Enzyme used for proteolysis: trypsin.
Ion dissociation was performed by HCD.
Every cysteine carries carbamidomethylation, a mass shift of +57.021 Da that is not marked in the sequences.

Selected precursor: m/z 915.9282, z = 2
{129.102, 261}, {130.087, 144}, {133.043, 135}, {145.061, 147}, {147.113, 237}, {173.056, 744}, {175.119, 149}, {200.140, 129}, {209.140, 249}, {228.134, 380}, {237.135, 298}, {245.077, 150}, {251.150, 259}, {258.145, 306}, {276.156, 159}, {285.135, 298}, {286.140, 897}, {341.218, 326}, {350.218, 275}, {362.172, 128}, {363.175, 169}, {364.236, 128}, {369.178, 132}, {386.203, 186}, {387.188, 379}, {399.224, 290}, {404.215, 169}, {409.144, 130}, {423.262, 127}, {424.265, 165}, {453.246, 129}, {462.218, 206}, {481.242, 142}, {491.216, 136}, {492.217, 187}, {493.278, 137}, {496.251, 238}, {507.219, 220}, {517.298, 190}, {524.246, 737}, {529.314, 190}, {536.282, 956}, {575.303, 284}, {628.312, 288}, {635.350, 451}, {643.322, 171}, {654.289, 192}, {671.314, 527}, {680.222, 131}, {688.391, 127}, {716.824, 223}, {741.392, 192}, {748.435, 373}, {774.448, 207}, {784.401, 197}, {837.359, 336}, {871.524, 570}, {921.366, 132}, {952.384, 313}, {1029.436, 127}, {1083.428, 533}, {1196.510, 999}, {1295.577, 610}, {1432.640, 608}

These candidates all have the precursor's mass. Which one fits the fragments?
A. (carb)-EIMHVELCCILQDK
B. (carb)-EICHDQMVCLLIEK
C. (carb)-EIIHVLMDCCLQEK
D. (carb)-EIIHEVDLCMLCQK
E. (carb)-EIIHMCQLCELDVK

Selected: C, (carb)-EIIHVLMDCCLQEK.

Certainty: secure, 99%
Assignments: 129.102: y1-H2O+, 130.087: y1-NH3+, 133.043: imm. C(cam), 145.061: a1+, 147.113: y1+, 173.056: b1+, 209.140: internal HV-CO, 237.135: internal HV, 251.150: internal IH, 258.145: a2+, 276.156: y2+, 286.140: b2+, 350.218: internal IHV, 364.236: internal IIH, 386.203: y3-H2O+, 387.188: y3-NH3+, 399.224: b3+, 404.215: y3+, 517.298: y4+, 536.282: b4+, 635.350: b5+, 716.824: y11++, 748.435: b6+, 837.359: y6+, 952.384: y7+, 1083.428: y8+, 1196.510: y9+, 1295.577: y10+, 1432.640: y11+